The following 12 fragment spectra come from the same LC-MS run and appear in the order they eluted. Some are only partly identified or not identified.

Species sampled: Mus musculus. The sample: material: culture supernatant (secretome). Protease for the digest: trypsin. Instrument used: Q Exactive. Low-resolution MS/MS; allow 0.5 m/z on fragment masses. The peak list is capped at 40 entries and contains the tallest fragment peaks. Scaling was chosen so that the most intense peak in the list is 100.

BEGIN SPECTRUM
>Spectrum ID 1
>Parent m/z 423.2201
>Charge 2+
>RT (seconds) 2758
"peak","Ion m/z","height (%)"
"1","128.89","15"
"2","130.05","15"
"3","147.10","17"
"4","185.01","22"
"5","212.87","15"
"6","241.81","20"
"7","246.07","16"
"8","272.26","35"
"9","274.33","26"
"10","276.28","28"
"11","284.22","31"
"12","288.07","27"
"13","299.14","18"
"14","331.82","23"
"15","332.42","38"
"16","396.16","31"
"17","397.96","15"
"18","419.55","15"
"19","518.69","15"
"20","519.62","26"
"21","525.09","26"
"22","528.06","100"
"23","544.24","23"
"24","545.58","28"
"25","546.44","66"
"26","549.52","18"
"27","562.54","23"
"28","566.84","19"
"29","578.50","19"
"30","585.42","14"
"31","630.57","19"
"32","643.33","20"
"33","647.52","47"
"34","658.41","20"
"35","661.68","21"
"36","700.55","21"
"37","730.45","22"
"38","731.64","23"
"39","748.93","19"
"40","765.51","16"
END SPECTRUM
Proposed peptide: PSVMFHK (probable)
Assigned peaks:
mz,ion
284.22,y2 or b3
562.54,y4 or b5
661.68,y5
147.10,y1

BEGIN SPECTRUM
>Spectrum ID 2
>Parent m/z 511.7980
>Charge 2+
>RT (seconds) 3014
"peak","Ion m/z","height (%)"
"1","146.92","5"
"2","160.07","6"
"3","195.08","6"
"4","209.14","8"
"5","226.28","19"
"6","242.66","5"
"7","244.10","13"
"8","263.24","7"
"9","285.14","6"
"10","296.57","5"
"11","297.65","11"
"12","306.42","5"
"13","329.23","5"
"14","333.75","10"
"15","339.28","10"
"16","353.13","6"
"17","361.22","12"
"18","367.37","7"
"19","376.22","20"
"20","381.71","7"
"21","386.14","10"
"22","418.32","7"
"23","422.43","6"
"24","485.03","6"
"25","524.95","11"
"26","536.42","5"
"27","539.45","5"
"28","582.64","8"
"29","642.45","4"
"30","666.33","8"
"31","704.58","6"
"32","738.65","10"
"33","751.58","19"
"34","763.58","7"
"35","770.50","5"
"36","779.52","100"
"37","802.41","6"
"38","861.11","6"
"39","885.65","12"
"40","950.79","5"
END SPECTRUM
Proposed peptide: HFRPAGLPK (confident)
Assigned peaks:
mz,ion
779.52,b7
226.28,y2-H2O
751.58,a7
244.10,y2
885.65,y8
339.28,y3-H2O
333.75,b6++
738.65,y7
582.64,y6
666.33,b6
285.14,b2

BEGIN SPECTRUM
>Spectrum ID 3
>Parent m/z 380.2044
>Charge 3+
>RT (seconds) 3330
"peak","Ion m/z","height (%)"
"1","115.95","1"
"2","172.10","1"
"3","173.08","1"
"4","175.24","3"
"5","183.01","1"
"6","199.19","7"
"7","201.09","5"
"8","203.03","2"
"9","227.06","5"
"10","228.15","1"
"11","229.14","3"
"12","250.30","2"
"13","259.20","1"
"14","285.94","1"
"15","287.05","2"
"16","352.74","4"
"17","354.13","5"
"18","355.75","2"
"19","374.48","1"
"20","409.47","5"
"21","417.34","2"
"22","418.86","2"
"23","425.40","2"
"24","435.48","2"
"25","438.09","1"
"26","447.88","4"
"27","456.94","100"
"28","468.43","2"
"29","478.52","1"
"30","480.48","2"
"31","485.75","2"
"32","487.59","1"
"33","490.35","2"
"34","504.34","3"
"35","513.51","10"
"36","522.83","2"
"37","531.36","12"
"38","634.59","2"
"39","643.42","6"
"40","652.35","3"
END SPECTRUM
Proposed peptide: LLYPQDHPR (likely)
Assigned peaks:
mz,ion
456.94,y7++
513.51,y8++
199.19,a2
227.06,b2
409.47,y3
447.88,y7-H2O++
504.34,y8-H2O++
175.24,y1
652.35,y5

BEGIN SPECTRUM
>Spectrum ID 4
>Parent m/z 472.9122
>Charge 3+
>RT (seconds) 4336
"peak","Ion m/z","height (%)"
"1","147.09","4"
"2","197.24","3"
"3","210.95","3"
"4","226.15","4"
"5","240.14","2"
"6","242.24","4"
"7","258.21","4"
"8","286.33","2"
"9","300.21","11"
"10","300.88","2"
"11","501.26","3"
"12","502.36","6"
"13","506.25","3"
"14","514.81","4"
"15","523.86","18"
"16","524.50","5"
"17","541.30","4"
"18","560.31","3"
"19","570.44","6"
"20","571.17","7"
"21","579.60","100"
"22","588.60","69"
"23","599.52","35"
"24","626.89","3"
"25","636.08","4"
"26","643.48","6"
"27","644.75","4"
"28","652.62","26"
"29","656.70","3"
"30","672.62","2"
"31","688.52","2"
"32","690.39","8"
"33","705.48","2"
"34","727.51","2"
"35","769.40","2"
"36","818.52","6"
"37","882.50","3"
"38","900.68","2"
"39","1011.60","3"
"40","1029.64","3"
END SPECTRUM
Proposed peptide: LDALENLSGDELK (likely); or EDDVGTGAGLLEIK (unlikely)
Assigned peaks, taking the likeliest candidate:
mz,ion
579.60,b11++
652.62,y12++
300.21,b3
570.44,b11-H2O++
242.24,y2-H2O
636.08,b12++
147.09,y1
514.81,b10++
626.89,b12-H2O++
769.40,b7

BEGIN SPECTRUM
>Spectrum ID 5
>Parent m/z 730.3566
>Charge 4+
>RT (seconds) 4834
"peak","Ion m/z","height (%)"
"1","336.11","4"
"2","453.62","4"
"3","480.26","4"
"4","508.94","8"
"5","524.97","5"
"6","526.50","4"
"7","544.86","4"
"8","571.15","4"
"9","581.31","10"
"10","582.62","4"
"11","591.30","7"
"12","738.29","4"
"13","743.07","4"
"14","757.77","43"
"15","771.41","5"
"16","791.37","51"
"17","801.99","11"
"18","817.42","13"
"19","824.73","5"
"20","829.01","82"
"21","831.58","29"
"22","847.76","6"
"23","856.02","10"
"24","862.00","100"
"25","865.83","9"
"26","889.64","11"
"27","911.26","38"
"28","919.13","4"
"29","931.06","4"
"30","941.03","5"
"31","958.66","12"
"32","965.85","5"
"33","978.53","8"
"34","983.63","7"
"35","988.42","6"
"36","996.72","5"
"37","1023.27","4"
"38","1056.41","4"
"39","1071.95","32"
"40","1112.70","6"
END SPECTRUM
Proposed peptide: TSM[Oxidation]VITKPEGQEQSQVAEKPVEDESR (probable)
Assigned peaks:
mz,ion
862.00,y23+++
829.01,y22+++
791.37,y21+++
757.77,y20+++ or b14-H2O++
911.26,y24+++
1071.95,y19++
958.66,y17++
856.02,y23-H2O+++
865.83,y15++
1023.27,y18++
544.86,y9++
480.26,y8++
336.11,b3

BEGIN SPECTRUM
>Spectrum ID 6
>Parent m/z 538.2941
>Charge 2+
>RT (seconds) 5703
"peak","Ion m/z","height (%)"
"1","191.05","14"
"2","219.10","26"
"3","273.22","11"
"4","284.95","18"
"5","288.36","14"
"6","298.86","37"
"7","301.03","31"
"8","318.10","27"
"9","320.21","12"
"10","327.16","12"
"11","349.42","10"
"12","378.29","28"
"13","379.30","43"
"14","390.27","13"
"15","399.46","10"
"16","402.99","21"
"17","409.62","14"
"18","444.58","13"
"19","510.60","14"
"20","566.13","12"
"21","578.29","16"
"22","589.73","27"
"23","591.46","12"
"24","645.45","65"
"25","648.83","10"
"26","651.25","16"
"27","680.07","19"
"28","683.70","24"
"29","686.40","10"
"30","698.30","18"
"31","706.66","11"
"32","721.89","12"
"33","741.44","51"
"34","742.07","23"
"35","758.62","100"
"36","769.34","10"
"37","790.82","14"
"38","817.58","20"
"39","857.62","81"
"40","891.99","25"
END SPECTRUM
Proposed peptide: SMVIDNGIVK (unlikely)
Assigned peaks:
mz,ion
758.62,y7
857.62,y8
645.45,y6
318.10,b3
219.10,b2
191.05,a2

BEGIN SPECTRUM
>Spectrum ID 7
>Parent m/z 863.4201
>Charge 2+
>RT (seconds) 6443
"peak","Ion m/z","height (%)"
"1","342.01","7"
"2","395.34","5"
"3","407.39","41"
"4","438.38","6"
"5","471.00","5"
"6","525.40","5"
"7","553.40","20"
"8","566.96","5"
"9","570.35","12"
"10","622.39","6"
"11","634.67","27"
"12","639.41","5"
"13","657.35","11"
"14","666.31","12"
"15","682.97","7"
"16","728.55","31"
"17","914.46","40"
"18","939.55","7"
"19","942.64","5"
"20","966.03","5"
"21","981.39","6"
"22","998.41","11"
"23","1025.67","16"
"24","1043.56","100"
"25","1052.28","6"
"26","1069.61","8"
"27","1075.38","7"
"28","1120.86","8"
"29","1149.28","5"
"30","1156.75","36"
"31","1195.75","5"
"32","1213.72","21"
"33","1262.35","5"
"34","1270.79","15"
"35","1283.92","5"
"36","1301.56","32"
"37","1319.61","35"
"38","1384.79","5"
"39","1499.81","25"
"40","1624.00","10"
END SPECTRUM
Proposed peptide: IIDNGGIEADASYPYK (confident)
Assigned peaks:
mz,ion
1043.56,y9
407.39,y3
914.46,y8
1156.75,y10
1319.61,b13
1301.56,b13-H2O
728.55,y6
1499.81,y14
1213.72,y11
553.40,b6-NH3 or y4-NH3
1025.67,y9-H2O
1270.79,y12
570.35,y4 or b6
666.31,b7-NH3
998.41,b10
657.35,y5
1069.61,b11
981.39,b10-NH3
438.38,b4-H2O
639.41,y5-H2O
1384.79,y13
1195.75,y11-H2O

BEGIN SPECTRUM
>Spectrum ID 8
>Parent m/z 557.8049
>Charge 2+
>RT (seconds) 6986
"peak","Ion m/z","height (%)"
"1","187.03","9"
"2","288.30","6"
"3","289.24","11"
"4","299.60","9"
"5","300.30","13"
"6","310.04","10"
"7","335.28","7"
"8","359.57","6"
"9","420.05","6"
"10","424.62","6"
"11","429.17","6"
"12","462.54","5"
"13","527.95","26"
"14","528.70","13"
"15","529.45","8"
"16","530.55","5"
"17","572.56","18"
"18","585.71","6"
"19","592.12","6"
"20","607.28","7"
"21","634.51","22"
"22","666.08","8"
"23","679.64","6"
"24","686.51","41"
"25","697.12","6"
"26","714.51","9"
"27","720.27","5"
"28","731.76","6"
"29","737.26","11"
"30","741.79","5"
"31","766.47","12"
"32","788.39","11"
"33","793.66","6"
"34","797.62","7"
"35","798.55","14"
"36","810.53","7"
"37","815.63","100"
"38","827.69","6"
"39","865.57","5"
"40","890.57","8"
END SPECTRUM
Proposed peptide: LWENGNLLR (confident)
Assigned peaks:
mz,ion
815.63,y7
686.51,y6
572.56,y5
798.55,y7-NH3
300.30,b2
714.51,b6
797.62,y7-H2O
810.53,b7-NH3
827.69,b7
288.30,y2

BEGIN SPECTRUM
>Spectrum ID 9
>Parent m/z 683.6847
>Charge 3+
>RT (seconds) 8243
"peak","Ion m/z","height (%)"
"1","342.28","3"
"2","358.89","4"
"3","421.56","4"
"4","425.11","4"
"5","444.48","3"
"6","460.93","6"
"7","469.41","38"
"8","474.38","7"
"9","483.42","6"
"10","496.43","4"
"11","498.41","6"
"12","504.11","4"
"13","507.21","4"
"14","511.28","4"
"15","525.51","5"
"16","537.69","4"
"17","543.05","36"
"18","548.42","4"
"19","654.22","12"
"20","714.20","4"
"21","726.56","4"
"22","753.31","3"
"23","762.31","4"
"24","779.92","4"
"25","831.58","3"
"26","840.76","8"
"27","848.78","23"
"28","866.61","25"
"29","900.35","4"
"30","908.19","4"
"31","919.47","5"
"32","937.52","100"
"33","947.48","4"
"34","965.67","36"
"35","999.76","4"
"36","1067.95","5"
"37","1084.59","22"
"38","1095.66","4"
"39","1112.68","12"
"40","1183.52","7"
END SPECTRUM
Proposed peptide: TDHGATGILVFPNDDLHVK (probable)
Assigned peaks:
mz,ion
937.52,y8
469.41,y8++
543.05,y9++
965.67,b10
866.61,b9
848.78,y16++
1084.59,y9
1112.68,b11
840.76,y7
1183.52,y10
483.42,b10++
919.47,y8-H2O
726.56,y6
496.43,y4
753.31,b8

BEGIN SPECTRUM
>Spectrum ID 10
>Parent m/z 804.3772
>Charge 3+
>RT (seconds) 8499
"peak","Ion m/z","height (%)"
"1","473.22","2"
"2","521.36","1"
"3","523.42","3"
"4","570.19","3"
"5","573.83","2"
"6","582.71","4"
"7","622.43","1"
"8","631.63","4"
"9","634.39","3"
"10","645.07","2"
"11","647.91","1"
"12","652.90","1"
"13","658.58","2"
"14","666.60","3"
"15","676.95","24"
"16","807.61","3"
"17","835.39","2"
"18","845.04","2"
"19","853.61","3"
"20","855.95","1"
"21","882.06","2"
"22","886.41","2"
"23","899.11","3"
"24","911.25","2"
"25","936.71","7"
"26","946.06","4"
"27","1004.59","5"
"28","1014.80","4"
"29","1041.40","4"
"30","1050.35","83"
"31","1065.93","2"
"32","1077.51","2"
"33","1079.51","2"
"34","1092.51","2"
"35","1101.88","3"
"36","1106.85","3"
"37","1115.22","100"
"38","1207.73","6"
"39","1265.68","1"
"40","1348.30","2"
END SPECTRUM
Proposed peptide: VGSTVHLIEPLDADEEGQHAMY (confident)
Assigned peaks:
mz,ion
1115.22,b21++
1050.35,b20++
676.95,b19+++
936.71,b9
946.06,b18++
631.63,b12++
1014.80,b19++
853.61,b16++
807.61,b8
1079.51,y9
835.39,y7

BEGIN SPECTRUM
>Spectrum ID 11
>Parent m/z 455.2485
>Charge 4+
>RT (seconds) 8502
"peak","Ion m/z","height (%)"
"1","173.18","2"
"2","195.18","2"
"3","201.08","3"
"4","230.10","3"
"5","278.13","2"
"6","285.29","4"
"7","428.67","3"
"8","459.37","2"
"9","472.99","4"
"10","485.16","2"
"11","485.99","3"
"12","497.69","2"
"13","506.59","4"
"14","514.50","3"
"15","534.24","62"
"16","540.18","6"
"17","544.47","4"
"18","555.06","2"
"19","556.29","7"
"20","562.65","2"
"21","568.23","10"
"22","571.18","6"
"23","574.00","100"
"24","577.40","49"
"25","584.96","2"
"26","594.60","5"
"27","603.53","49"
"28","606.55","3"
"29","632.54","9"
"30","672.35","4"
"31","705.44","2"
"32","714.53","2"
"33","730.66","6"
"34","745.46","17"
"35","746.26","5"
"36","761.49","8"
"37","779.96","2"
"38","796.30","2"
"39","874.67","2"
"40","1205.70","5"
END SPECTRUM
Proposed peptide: VTQFHPPHIEIQMLK (confident)
Assigned peaks:
mz,ion
574.00,y14+++
534.24,y13-H2O+++
603.53,y10++
745.46,y12++
632.54,y5
761.49,y6
540.18,y13+++
1205.70,y10
506.59,y8++
472.99,b8++
201.08,b2
779.96,b13++
555.06,y9++
459.37,b4-NH3
874.67,y7

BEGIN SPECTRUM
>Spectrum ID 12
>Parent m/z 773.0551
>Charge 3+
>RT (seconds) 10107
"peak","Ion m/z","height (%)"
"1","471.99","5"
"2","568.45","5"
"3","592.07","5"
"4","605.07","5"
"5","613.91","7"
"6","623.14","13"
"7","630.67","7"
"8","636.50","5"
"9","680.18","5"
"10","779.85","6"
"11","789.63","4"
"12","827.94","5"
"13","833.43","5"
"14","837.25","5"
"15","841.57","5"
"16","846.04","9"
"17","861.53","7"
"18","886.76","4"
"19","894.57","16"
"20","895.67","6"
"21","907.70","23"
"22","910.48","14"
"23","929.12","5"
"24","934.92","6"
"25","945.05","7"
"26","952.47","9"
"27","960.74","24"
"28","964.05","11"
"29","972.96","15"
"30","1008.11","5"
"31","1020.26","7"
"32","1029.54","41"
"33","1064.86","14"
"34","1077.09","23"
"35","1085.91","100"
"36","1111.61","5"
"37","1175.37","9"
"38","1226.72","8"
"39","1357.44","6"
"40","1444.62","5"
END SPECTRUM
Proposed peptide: QSSEAEIQAKAQQVEAAERSR selected as M+1 (unlikely)
Assigned peaks:
mz,ion
1085.91,y20-H2O++ or y20-NH3++
907.70,y16++
623.14,y11++
1226.72,y11-H2O
613.91,y11-H2O++
636.50,b12++